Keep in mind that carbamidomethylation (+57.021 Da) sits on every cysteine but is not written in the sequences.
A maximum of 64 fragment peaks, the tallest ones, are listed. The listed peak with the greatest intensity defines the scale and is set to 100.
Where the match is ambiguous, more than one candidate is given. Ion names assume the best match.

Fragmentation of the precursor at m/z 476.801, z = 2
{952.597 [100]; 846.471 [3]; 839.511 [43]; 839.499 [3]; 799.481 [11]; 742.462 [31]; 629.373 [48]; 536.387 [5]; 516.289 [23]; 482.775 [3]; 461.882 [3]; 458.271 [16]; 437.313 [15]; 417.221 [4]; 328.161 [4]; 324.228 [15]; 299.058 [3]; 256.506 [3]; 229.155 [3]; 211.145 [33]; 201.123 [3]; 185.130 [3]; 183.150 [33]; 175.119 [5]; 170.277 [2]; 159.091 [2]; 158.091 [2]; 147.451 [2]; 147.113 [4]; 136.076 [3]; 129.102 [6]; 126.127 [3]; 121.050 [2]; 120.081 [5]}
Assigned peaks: 175.119 = y1 +R; 516.289 = y4 +NVQ; 629.373 = y5 +L; 742.462 = y6 +L; 839.511 = y7 +P; 211.145 = b2 +LP; 324.228 = b3 +L; 437.313 = b4 +L; 158.091 = y1-NH3; 183.150 = a2; 952.597 = prec
Match: LPLLNVQR
Probability correct: 0.95
Modifications: none | Elemental formula: C43H77N13O11 | Intensity explained: 79% | Bond coverage: 5 of 7

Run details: Species listed for the study: Spodoptera frugiperda and Trichoplusia ni. Conditions of this sample: strain: High Five; material: cells; extract: tryptic peptides, high pH reversed-phase prefractionated; method: MaxQuant Andromeda peak list, HCD FTMS. The sample was digested using trypsin. Where isotope peaks gave a fragment's charge, it was converted to its singly charged m/z.